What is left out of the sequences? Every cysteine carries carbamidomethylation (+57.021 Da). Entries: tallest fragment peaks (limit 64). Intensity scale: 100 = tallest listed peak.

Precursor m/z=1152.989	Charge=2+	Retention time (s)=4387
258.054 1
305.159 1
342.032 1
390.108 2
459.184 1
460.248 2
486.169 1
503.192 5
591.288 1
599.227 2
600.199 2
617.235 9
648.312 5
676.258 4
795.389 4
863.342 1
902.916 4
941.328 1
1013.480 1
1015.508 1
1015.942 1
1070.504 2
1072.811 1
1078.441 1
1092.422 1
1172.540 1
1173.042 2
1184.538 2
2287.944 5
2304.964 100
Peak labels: 460.248 [y4], 591.288 [y5], 648.312 [y6], 795.389 [y7], 1013.480 [y9], 1070.504 [y10], 1184.538 [y11], 1015.942 [y18 2+], 390.108 [b3], 503.192 [b4], 617.235 [b5], 258.054 [b2-NH3], 486.169 [b4-NH3], 599.227 [b5-H2O], 600.199 [b5-NH3], 941.328 [b8-NH3], 2304.964 [precursor], 676.258 [internal-PDEYNG]
Peptide matches: {"NCDINPDEYNGFAFGMGVER": "99%"}
Formula: C98H141N27O34S2
Calculated mass: 2303.9576 Da
Share of listed intensity explained: 86%
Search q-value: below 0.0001
Source protein: Phenylalanine--tRNA ligase alpha subunit (pheS, A5FLW1)
Protein's organism: Flavobacterium johnsoniae
Order not fixed by the main ion series: N1-C2, P6-Y9, F12-A13, G17-R20

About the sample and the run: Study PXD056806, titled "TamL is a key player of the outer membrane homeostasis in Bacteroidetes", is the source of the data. Sample species: Flavobacterium johnsoniae. Sample conditions: medium: CYE medium. Proteins were subjected to digestion with trypsin. The peptides were measured on timsTOF Pro.